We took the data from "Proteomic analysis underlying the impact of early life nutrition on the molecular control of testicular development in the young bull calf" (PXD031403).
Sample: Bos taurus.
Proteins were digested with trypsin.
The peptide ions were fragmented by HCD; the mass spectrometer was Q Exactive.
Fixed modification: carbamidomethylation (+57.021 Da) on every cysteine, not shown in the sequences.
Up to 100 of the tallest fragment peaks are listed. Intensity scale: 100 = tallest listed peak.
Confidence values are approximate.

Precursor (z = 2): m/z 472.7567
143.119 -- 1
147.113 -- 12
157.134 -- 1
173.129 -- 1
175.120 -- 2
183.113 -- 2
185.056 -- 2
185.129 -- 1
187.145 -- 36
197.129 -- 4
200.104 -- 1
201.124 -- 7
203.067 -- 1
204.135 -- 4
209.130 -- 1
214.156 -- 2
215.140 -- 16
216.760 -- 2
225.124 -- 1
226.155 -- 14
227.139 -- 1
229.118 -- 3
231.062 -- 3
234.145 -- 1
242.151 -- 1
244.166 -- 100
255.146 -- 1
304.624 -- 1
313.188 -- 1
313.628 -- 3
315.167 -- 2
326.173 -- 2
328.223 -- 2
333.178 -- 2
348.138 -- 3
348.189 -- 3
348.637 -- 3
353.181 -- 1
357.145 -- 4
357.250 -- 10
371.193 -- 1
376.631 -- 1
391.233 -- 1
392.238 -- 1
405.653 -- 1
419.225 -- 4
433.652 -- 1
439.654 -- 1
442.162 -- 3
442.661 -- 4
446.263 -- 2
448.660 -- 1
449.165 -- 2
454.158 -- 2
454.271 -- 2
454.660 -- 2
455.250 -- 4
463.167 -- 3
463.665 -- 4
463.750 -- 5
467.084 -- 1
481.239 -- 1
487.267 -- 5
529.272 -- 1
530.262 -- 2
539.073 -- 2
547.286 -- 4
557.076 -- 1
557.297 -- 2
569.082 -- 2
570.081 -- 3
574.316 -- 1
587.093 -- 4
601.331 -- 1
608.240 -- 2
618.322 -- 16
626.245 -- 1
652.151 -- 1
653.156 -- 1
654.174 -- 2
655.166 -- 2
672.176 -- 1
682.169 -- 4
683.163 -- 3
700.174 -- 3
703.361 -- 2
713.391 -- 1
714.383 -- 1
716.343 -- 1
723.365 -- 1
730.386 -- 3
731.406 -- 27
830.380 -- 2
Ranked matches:
#1 QLEQLEGK | 90%
Modified residues: none
Elemental formula: C40H69N11O15
Calculated mass: 943.4975 Da
Matched intensity: 10%
Bond coverage: 6 of 7
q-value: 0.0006
Measured neutral mass: 943.499 Da
Order not shown by the fragments: Q1-L2
What each peak is:
147.113	y_1+
204.135	y_2+
214.156	a_2+
225.124	b_2-NH3+
242.151	b_2+
315.167	y_3-H2O+
333.178	y_3+
353.181	b_3-H2O+
371.193	b_3+
446.263	y_4+
463.750	p-H2O++
481.239	b_4-H2O+
557.297	y_5-NH3+
574.316	y_5+
703.361	y_6+
723.365	b_6-H2O+
Likely co-fragmented peptide: TLLAQANSK, charge 2, m/z 473.27; its peaks: b_2+ 215.140, y_2+ 234.145, b_3+ 328.223, y_3+ 348.189, y_4+ 419.225, y_5+ 547.286, y_6+ 618.322, y_7+ 731.406